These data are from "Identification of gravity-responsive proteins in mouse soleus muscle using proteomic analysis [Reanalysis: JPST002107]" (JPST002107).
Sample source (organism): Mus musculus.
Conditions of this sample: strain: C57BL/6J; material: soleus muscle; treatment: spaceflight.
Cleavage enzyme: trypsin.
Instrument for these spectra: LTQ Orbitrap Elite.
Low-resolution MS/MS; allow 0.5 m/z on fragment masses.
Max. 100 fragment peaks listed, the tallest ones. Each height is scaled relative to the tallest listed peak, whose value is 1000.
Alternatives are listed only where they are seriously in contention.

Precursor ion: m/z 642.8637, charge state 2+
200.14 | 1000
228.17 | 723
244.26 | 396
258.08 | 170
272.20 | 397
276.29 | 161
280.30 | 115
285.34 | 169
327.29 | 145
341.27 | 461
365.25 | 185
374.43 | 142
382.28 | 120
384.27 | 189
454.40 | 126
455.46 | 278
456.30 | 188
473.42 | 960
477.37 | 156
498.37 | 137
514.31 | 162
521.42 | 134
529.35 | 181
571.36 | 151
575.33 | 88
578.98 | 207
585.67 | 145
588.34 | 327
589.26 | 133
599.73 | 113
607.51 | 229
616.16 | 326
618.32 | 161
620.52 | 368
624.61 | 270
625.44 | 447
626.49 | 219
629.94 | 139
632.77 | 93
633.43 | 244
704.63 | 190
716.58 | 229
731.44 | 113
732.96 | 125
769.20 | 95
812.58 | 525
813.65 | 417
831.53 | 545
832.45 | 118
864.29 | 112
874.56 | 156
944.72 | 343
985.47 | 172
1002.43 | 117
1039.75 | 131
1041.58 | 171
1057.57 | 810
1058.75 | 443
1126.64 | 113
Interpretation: [Carbamidomethyl]-AVLIDKDQTPK, favoured, 70%
Precursor neutral mass: 1283.713 Da
Ions assigned: 200.14 [a2], 473.42 [y4], 1057.57 [y9], 228.17 [b2], 831.53 [y7], 812.58 [b7], 341.27 [b3], 1058.75 [y9 13C], 244.26 [y2], 944.72 [y8], 588.34 [y5], 716.58 [y6], 578.98 [y10^2], 529.35 [y9^2], 1041.58 [b9], 571.36 [y5-NH3], 327.29 [y3-H2O], 589.26 [y5 13C], 1039.75 [y9-H2O], 454.40 [b4], 832.45 [y7 13C]